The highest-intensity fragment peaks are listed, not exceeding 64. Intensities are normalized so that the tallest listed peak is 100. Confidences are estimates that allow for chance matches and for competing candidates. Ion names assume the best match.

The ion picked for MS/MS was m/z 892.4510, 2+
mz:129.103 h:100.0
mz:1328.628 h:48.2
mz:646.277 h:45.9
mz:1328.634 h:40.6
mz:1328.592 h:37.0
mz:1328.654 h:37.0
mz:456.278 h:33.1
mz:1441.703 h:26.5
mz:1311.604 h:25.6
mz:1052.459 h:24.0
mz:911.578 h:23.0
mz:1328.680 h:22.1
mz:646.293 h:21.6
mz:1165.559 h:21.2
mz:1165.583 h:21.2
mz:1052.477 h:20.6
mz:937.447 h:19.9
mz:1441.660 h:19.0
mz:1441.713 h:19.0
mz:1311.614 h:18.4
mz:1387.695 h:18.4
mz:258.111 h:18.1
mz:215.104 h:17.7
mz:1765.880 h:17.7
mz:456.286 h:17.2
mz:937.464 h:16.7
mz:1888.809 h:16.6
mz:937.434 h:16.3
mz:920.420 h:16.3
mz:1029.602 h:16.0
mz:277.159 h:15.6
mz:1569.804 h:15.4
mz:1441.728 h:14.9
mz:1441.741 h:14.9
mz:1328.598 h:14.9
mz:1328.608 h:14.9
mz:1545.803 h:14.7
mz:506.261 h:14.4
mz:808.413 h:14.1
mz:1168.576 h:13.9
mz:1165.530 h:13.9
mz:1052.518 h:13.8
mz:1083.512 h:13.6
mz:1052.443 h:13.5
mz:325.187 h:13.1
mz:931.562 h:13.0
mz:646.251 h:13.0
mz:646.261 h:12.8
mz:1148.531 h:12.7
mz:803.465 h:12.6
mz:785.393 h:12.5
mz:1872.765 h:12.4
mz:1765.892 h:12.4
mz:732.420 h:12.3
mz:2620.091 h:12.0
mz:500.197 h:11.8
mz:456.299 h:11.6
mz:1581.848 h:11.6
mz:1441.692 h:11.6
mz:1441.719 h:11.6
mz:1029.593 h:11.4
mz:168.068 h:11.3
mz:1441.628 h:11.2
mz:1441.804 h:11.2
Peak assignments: {"y6": 808.413, "y7 +E": 937.434, "y8 +D": 1052.459, "y9 +L": 1165.559, "y10 +Y": 1328.608, "y11 +I": 1441.692, "y12 +K": 1569.804, "y12++": 785.393, "b2 +DV": 215.104, "b4 +KI": 456.278, "b6 +YL": 732.420, "y7-NH3": 920.420, "y9-NH3": 1148.531, "y10-NH3": 1311.604, "b3-H2O": 325.187}
Proposed peptide: DVKIYLDENYERIN
Confidence in the match: 99%
PTMs: none; Theoretical neutral mass: 1782.8788 Da; Intensity explained: 21%; Cleavages seen: 7 of 13; Protein's organism: Homo sapiens; Observed mass: 1782.887 Da; Stretches of unproven order: D1-V2, N9-N14

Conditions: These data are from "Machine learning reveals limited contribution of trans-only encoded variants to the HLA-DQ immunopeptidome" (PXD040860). The sample derives from Homo sapiens. Experimental condition: run type: fraction series; strain: IHW09075; material: HLA-homozygous B lymphoblastoid cells; medium: RPMI with 15% fetal bovine serum and sodium pyruvate; extract: HLA-DQ-bound peptides (SPVL3 antibody affinity eluate); fraction: RP-HPLC fraction 21. No protease was added before measurement. Instrument for these spectra: TripleTOF 5600.